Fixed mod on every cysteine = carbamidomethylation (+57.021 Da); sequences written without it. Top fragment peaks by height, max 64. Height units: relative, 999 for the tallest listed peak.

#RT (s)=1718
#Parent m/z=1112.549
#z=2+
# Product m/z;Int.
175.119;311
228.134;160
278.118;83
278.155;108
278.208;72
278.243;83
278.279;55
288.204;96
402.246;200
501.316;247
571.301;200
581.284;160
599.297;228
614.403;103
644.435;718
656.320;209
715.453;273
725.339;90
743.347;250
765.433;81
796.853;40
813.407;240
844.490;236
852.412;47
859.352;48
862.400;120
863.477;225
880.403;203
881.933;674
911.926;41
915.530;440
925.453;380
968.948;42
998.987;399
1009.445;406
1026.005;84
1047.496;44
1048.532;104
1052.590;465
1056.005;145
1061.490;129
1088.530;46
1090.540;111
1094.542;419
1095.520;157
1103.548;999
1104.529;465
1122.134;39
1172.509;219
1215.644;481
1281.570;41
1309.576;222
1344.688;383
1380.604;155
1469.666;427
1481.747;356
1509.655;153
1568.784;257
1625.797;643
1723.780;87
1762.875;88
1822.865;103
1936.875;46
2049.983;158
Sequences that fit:
* LNFSHGSHEYHAETIVNIR	99%
Modifications: none; Monoisotopic mass: 2223.0821 Da; Share of listed intensity explained: 76%; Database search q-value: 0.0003; Protein: Pyruvate kinase (PSYICH_LOCUS8214, A0A9P0GF63); Position in protein: 128-146; Organism: Psylliodes chrysocephalus; Stretches of unproven order: none
Peaks accounted for:
  175.119 y(1)
  228.134 b(2)
  288.204 y(2)
  402.246 y(3)
  501.316 y(4)
  571.301 a(5)
  581.284 b(5)-H2O
  599.297 b(5)
  614.403 y(5)
  656.320 b(6)
  715.453 y(6)
  725.339 b(7)-H2O
  743.347 b(7)
  796.853 b(14)-H2O++
  813.407 y(14)++
  844.490 y(7)
  852.412 a(8)
  862.400 b(15)++
  880.403 b(8)
  881.933 y(15)++
  911.926 b(16)++
  915.530 y(8)
  925.453 y(16)++
  968.948 b(17)++
  998.987 y(17)++
  1009.445 b(9)
  1047.496 y(18)-NH3++
  1052.590 y(9)
  1056.005 y(18)++
  1103.548 prec-H2O++
  1172.509 b(10)
  1215.644 y(10)
  1281.570 a(11)
  1309.576 b(11)
  1344.688 y(11)
  1380.604 b(12)
  1481.747 y(12)
  1509.655 b(13)
  1568.784 y(13)
  1625.797 y(14)
  1723.780 b(15)
  1762.875 y(15)
  1822.865 b(16)
  1936.875 b(17)
  2049.983 b(18)

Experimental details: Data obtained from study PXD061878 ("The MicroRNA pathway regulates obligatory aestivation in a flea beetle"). Organism of origin: Psylliodes chrysocephalus. Conditions of this sample: material: whole body, adult females (pool of 4). Proteolytic enzyme: trypsin. The spectra come from Q Exactive, and fragmentation was by HCD.